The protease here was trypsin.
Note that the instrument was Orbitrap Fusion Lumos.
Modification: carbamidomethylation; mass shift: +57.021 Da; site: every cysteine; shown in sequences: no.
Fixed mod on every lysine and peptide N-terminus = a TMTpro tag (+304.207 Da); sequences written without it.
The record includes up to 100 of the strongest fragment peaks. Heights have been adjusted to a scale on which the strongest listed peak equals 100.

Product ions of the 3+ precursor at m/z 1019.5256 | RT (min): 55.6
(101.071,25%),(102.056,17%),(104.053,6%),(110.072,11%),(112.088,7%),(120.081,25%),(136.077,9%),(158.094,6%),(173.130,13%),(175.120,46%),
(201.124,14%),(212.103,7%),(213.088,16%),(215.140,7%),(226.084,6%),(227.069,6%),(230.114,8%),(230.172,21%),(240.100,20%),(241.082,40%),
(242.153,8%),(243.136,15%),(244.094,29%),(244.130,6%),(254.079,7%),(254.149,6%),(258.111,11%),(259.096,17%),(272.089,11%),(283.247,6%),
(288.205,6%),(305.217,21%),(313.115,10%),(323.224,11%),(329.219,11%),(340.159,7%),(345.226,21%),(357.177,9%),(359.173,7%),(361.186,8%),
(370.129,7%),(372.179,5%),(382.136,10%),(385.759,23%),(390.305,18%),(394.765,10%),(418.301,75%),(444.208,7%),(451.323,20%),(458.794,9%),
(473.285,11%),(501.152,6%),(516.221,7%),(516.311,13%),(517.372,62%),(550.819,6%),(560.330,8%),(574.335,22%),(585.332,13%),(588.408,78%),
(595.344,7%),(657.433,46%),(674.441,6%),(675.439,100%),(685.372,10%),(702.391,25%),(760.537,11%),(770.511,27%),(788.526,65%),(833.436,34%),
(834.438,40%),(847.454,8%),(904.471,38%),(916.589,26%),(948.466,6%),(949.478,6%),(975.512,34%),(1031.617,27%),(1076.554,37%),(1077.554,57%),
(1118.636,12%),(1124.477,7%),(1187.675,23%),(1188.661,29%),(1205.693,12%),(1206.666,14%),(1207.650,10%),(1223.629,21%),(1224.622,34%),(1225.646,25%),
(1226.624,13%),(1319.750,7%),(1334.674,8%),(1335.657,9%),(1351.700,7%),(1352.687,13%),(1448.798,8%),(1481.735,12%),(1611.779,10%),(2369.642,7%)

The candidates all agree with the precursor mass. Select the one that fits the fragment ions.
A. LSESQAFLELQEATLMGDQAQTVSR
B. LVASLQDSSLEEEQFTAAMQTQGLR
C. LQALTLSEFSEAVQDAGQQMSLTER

Answer: B
The b and y ion matches total 2 for A, 21 for B and 2 for C.

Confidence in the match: very strong
Assignments:
y1: 175.120
y2: 288.205
y3: 345.226
y4: 473.285
y5: 574.335
y6: 702.391
y7: 833.436
y8: 904.471
y9: 975.512
y10: 1076.554
y11: 1223.629
y12: 1351.700
b1: 418.301
b2: 517.372
b3: 588.408
b4: 675.439
b5: 788.526
b6: 916.589
b7: 1031.617
b8: 1118.636
b9: 1205.693
y1-NH3: 158.094
y6-NH3: 685.372
y12-NH3: 1334.674
b4-H2O: 657.433
b5-H2O: 770.511
b9-H2O: 1187.675
b9-NH3: 1188.661
a1: 390.305
int. SL-CO: 173.130
int. SL: 201.124
int. QT-H2O: 212.103
int. LE-CO: 215.140
int. QT: 230.114
int. EQ-H2O: 240.100
int. EE-H2O: 241.082
int. LQ: 242.153
int. LE: 243.136
int. QD: 244.094
int. TAA: 244.130
int. EQ: 258.111
int. EE: 259.096
int. LQD: 357.177
int. LEE: 372.179
int. SLQD: 444.208
immonium Q: 101.071
immonium E: 102.056
immonium M: 104.053
immonium R-NH3: 112.088
immonium F: 120.081
intact tag: 305.217